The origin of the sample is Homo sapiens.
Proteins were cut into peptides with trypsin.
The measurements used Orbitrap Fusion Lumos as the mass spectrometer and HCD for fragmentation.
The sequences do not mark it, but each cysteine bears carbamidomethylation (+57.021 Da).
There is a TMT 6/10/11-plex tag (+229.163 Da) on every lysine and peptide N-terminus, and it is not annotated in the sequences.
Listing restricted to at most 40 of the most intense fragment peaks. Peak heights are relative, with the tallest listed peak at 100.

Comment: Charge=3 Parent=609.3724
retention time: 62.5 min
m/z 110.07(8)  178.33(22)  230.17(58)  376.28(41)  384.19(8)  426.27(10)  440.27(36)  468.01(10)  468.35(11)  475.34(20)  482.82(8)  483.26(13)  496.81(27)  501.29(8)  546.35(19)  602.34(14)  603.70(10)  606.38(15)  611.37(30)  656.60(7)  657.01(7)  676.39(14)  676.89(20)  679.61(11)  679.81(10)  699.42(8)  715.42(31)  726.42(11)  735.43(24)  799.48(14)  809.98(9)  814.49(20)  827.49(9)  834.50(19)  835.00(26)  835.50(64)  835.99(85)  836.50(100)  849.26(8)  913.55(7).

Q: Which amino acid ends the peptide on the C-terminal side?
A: It is lysine (K).

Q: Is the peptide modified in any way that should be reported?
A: None to report.

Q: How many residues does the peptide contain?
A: 9 residues.

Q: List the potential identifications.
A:
  YKELVEMVK - near certain, 99%

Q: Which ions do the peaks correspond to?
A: 230.17 = tag ion; 376.28 = y1; 440.27 = b3++; 496.81 = b4++; 735.43 = y4; 475.34 = y2; 676.89 = b7++ M+1; 546.35 = b5++; 834.50 = y5; 606.38 = y3; 676.39 = b7++; 603.70 = precursor-NH3+++; 913.55 = precursor++

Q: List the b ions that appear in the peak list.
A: b3, b4, b5 and b7.

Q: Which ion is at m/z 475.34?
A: m/z 475.34 is y2: the last 2 residues (VK), charge 1+.

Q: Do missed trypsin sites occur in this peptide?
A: 1, after K2.